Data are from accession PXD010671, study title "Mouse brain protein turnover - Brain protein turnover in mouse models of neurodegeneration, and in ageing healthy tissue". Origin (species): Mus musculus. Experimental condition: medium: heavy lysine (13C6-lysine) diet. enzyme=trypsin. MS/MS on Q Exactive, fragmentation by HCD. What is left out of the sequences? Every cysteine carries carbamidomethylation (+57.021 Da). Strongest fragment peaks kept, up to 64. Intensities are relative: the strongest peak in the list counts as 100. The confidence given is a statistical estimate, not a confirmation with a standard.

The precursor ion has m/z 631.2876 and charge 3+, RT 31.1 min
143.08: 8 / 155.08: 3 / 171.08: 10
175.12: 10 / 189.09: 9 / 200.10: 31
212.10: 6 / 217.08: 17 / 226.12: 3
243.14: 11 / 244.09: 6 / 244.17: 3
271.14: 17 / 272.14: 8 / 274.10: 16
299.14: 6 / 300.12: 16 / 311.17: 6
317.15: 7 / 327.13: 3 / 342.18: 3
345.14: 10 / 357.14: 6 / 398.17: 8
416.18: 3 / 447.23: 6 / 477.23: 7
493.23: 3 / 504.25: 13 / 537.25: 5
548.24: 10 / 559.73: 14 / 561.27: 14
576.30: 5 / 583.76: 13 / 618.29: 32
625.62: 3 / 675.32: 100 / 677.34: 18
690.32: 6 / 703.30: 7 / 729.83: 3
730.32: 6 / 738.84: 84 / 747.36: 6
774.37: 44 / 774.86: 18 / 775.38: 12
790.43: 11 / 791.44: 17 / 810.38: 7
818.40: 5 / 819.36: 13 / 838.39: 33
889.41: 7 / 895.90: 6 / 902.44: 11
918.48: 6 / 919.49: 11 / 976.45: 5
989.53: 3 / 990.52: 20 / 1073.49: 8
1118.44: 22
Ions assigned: -
Top candidate: none found